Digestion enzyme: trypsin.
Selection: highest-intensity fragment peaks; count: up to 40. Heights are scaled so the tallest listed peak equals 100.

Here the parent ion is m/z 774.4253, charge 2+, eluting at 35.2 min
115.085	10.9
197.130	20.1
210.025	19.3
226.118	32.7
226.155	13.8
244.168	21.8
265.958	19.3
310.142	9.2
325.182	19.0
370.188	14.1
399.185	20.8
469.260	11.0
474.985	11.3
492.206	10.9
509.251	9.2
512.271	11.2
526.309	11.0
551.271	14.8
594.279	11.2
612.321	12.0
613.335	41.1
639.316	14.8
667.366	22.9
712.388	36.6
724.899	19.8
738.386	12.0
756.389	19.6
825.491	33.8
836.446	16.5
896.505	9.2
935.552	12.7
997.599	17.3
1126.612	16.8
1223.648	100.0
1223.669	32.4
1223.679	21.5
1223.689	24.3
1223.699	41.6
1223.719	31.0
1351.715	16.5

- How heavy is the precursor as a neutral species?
  First m/z − 1.00728, then × 2: 1546.836 Da.

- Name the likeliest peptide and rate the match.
  1. VPQPETAIVSGPQPK (99%)

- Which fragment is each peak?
  197.130 → b2
226.155 → y2-H2O
244.168 → y2
325.182 → b3
512.271 → internal-PETAI
613.335 → y6
667.366 → y13-H2O 2+
712.388 → y7
724.899 → y14 2+
825.491 → y8
836.446 → b8
896.505 → y9
1126.612 → y11
1223.669 → y12
1351.715 → y13

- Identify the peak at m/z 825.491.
  Ion: y8. m/z: 825.491. Corresponds to the last 8 residues (IVSGPQPK), charge 1+.